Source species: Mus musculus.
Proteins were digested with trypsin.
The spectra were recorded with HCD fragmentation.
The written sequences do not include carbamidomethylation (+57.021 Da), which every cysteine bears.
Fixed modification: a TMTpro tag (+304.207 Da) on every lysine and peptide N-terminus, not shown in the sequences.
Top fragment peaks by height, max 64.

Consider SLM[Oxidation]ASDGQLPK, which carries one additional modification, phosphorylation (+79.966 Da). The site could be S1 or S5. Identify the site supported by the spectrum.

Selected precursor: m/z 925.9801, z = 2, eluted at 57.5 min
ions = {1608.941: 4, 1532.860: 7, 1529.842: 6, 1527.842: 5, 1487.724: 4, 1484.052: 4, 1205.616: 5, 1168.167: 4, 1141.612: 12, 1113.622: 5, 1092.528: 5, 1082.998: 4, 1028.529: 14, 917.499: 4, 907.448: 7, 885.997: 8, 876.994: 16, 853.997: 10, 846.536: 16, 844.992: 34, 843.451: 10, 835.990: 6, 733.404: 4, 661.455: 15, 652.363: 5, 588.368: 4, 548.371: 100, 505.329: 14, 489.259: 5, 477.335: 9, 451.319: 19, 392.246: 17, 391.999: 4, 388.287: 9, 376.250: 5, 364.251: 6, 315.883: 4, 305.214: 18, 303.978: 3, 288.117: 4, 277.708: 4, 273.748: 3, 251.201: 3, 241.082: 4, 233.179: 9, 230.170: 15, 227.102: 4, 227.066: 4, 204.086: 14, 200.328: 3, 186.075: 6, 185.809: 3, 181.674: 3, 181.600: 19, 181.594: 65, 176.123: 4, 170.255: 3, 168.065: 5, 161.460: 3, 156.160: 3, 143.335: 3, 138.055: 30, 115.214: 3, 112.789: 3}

The location is S5: SLM[Oxidation]AS[Phospho]DGQLPK. For b1 at 392.246, b2 at 505.329 and b3 at 652.363, S5 gives a match and placement on S1 gives none.

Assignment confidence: 0.99
Peak identities: 451.319 is y1, 548.371 is y2, 661.455 is y3, 846.536 is y5, 392.246 is b1, 505.329 is b2, 652.363 is b3, 588.368 is b3-CH4SO, 907.448 is b6-H3PO4, 1092.528 is b8-H3PO4, 1205.616 is b9-H3PO4, 364.251 is a1, 477.335 is a2, 876.994 is prec-H3PO4++, 305.214 is intact tag